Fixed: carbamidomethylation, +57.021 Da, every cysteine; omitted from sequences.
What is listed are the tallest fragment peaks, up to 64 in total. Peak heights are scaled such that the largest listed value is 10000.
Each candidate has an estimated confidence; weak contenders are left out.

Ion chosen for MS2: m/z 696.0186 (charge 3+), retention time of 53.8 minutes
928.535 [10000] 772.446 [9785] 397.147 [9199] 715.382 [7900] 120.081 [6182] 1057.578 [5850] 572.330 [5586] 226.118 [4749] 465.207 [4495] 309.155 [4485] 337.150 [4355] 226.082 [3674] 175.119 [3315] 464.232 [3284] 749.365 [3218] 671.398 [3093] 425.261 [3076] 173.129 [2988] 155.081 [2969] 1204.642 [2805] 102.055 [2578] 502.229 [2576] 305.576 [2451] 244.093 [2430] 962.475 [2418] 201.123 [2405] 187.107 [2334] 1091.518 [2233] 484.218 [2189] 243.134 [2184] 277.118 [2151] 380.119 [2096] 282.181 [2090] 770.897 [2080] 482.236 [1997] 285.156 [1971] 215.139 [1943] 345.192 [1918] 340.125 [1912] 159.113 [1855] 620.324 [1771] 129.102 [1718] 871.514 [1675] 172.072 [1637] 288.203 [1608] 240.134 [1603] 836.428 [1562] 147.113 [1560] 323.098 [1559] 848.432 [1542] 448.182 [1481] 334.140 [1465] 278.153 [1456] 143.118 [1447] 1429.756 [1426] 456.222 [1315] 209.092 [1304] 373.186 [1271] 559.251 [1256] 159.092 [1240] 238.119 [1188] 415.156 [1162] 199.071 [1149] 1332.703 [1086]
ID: ENNGIEPGAFEGVTVFHIR
Confidence: high
Other possibilities: none close
Mods: none
Mass error: +2.9 ppm
Cleavages seen: 14 of 18
Source protein: Asporin (Aspn, Q99MQ4)
Position in protein: 201-219
Neutral mass: 2085.034 Da
Peptide ends: one end was not made by the enzyme
Order not shown by the fragments: E1-N2, N3-G4, I5-E6, G8-A9
Labelled peaks: y8 928.54; y6 772.45; b4-H2O 397.15; y13++ 715.38; F immonium 120.08; y9 1057.58; y4 572.33; internal PGA 226.12; b2-H2O 226.08; y1 175.12; y5 671.40; y3 425.26; internal VT-CO 173.13; internal PG 155.08; y10 1204.64; a1 102.06; internal PGAFE 502.23; b2 244.09; internal VT 201.12; internal IE 243.13; internal FE 277.12; y14-H2O++ 770.90; internal NGI 285.16; internal IE-CO 215.14; b3-H2O 340.13; y7 871.51; internal NG 172.07; y2 288.20; internal FEG 334.14; y4-NH3++ 278.15; y13 1429.76; internal PGAF 373.19; internal PGAFEG 559.25; b4 415.16; y12 1332.70

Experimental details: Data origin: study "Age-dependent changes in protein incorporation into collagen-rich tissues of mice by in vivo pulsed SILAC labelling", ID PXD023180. Sample organism: Mus musculus. Male mice were fed a heavy-lysine SILAC diet for 3-week pulses at different ages (weaning to 7 weeks, with or without a 3-week light chase; 12–15 weeks; 42–45 weeks). The study measured new protein incorporation into cartilage, bone, skin and plasma to follow proteome turnover during skeletal growth and ageing. Sample details: treatment: pulsed SILAC heavy lysine diet. Proteins were subjected to digestion with trypsin. Tandem mass spectra were obtained by HCD.